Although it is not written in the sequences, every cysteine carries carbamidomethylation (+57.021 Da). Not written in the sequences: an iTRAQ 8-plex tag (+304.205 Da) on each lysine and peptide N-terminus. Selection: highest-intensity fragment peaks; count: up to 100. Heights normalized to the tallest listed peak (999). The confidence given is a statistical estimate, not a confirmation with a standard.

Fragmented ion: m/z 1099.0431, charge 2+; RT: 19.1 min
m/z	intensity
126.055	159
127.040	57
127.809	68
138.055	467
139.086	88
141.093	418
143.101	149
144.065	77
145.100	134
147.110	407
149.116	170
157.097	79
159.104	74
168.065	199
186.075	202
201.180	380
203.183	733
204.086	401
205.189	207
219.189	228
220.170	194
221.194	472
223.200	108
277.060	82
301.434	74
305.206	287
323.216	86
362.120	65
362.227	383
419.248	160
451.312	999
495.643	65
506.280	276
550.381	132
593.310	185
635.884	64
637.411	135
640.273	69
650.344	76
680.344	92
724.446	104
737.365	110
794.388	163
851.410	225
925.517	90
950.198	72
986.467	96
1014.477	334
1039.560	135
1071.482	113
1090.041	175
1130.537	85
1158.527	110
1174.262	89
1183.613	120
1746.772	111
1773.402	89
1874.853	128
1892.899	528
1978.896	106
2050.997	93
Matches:
* GGSSSGGGYGSGGGGSSSVK (almost certain)
Chemical formula: C75[13C]14H145N27[15N]2O35 | Intensity explained: 35% | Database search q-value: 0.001 | Protein's organism: Homo sapiens
Identified fragments: y1 at 451.312, y2 at 550.381, y3 at 637.411, y4 at 724.446, y7 at 925.517, y9 at 1039.560, y11 at 1183.613, b1 at 362.227, b2 at 419.248, b3 at 506.280, b4 at 593.310, b5 at 680.344, b6 at 737.365, b7 at 794.388, b8 at 851.410, b9 at 1014.477, b10 at 1071.482, b11 at 1158.527, b19 at 1746.772, p-H2O++ at 1090.041

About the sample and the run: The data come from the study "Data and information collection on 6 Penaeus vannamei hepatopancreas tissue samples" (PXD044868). Material from Penaeus vannamei was analysed. Experimental condition: material: hepatopancreas; treatment: white spot syndrome virus infection; time: 12 h post infection. The protease here was trypsin. Instrument used: Q Exactive HF.